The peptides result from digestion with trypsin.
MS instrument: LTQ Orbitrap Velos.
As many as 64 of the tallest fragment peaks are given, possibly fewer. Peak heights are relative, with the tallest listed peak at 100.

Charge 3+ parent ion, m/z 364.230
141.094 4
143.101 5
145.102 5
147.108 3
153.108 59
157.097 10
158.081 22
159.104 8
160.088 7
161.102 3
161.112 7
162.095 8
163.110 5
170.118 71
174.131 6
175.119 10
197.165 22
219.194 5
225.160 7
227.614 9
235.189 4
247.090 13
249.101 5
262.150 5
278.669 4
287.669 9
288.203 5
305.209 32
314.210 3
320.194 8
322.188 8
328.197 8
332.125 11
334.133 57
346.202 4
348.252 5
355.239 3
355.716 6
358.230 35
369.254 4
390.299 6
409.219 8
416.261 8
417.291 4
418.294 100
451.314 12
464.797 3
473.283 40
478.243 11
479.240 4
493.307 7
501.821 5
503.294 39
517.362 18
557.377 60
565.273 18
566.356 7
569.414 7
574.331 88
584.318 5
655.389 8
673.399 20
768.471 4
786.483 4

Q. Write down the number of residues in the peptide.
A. Its length is 7 residues.

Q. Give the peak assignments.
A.
b1+ 418.294
y5+ 574.331
y4+ 473.283
precursor-H2O+++ 358.230
y6+ 673.399
b2+ 517.362
y1+ 175.119
y5++ 287.669
y6-H2O++ 328.197
y3+ 416.261
y6-H2O+ 655.389
a1+ 390.299
y2+ 288.203

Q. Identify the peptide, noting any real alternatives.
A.
1. (+304.21)-LVTGQIR: 90%